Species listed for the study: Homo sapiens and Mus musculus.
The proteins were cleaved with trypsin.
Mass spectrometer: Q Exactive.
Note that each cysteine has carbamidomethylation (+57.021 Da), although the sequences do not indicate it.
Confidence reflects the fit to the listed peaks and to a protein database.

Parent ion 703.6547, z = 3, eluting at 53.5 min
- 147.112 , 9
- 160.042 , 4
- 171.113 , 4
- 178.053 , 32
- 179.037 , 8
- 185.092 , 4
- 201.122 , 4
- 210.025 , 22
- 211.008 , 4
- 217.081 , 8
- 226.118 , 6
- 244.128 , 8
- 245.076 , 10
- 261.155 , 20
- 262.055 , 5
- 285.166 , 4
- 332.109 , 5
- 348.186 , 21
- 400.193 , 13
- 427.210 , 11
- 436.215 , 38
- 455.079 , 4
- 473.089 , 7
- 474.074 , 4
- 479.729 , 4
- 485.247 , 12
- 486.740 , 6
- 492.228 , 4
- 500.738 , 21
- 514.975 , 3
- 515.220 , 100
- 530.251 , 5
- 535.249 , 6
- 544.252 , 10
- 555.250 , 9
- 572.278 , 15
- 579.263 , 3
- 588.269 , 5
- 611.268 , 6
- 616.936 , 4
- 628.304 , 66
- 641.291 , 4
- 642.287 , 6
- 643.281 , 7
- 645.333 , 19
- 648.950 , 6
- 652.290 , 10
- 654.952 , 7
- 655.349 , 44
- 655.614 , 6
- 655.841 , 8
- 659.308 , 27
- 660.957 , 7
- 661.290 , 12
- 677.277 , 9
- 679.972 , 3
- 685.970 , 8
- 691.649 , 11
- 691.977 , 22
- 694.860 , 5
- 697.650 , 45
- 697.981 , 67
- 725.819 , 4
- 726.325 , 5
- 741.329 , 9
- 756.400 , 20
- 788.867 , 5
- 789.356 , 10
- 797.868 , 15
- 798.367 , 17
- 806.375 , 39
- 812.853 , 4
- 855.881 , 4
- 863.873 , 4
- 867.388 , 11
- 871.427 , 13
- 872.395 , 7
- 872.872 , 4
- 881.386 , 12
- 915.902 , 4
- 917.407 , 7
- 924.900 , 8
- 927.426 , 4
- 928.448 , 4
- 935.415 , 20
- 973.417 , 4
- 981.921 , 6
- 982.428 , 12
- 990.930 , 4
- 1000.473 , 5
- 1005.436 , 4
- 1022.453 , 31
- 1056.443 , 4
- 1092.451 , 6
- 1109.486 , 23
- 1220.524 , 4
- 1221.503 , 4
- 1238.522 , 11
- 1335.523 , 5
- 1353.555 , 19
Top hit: RQDDIKDESSEFSSHSNK [0.99]
Monoisotopic mass: 2107.9407 Da; Mass error: +0.8 ppm; Share of listed intensity explained: 72%; Bond coverage: 16 of 17; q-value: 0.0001; Precursor neutral mass: 2107.942 Da; Residues the ladder does not order: R1-Q2
Peak annotations: 147.112: y1; 217.081: internal ES; 244.128: y2-NH3; 245.076: internal DE; 261.155: y2; 285.166: b2; 332.109: internal DES; 348.186: y3; 400.193: b3; 427.210: b7-H2O++; 436.215: b7++; 485.247: y4; 492.228: b8-NH3++; 500.738: b8++; 515.220: b4; 535.249: b9-H2O++; 544.252: b9++; 555.250: y10++; 572.278: y5; 579.263: b10-NH3++; 628.304: b5; 641.291: y6-H2O; 642.287: y6-NH3; 643.281: b11-H2O++; 652.290: b11++; 659.308: y6; 677.277: y12++; 697.650: precursor-H2O+++; 697.981: precursor-NH3+++; 725.819: b12++; 726.325: b12++ M+1; 741.329: y13++; 756.400: b6; 788.867: y14-H2O++; 789.356: y7-NH3; 797.868: y14++; 798.367: y14++ M+1; 806.375: y7; 812.853: b14++; 871.427: b7; 872.872: b15-NH3++; 881.386: b15++; 915.902: b16-H2O++; 917.407: y8-H2O; 924.900: b16++; 935.415: y8; 973.417: b17-NH3++; 981.921: b17++; 982.428: b17++ M+1; 1000.473: b8; 1005.436: y9-NH3; 1022.453: y9; 1092.451: y10-NH3; 1109.486: y10; 1220.524: y11-H2O; 1221.503: y11-NH3; 1238.522: y11; 1353.555: y12